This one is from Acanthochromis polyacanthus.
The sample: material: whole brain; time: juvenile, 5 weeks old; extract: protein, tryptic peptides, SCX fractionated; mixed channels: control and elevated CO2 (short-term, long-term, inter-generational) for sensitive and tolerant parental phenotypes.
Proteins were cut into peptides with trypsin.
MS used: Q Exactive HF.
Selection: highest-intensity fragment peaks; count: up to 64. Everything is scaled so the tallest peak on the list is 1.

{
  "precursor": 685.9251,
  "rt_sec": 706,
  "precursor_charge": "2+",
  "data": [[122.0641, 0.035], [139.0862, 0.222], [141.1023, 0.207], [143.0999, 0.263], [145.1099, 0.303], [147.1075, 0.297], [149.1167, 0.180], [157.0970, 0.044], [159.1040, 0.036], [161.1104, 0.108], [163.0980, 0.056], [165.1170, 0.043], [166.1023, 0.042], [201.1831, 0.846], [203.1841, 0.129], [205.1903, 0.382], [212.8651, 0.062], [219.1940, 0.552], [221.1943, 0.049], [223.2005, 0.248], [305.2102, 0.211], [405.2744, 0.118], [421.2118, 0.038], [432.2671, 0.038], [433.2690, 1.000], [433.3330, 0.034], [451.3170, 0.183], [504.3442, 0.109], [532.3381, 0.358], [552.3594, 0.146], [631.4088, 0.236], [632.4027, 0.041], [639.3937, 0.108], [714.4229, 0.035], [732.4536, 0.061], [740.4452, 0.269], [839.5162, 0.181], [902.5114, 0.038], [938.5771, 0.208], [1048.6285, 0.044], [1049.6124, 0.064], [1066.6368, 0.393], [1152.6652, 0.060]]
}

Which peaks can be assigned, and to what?
305.21 = tag ion, 405.27 = a1, 433.27 = b1, 451.32 = y1, 504.34 = a2, 532.34 = b2, 552.36 = y2, 631.41 = b3, 639.39 = y3, 732.45 = b4, 740.45 = y4, 839.52 = y5, 902.51 = b6-H2O, 938.58 = y6

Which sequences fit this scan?
#1 (itraq8)-QVVTSTK(itraq8) | 99%

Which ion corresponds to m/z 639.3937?
The signal at m/z 639.3937 corresponds to y3, namely the last 3 residues (STK), charge 1+.

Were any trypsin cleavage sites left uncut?
Count: 0.